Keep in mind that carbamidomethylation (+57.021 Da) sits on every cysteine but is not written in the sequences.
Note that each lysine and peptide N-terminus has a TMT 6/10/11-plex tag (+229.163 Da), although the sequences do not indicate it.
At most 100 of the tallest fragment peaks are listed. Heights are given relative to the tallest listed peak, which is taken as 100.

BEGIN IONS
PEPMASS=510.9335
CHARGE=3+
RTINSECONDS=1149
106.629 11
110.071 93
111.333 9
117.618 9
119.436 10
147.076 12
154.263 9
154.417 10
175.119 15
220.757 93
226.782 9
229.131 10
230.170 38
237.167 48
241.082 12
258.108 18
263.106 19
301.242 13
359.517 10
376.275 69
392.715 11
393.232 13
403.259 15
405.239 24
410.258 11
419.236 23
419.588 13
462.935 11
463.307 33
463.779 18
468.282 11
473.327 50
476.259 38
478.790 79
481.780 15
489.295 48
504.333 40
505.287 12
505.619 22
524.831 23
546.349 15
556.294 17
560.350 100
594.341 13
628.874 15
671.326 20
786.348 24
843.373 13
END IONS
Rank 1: YYDDGQSPK
Match confidence: 99%
Theoretical neutral mass: 1529.7768 Da
Species: Oceanidesulfovibrio marinus
Neutral mass: 1529.779 Da
Peak labels: 376.275 y1; 473.327 y2; 237.167 y2++; 393.232 b1; 556.294 b2; 671.326 b3; 786.348 b4; 843.373 b5; 230.170 intact tag

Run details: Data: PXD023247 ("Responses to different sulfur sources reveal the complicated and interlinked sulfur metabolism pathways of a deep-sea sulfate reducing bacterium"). organism=Oceanidesulfovibrio marinus. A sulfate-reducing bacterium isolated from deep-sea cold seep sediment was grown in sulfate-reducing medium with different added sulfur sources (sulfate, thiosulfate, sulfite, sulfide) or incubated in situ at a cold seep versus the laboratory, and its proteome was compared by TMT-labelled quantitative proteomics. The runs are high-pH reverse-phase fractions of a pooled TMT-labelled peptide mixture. Experimental condition: run type: fraction series; strain: CS1; material: cells. The protease here was trypsin. The peptide ions were fragmented by HCD; the mass spectrometer was Q Exactive Plus.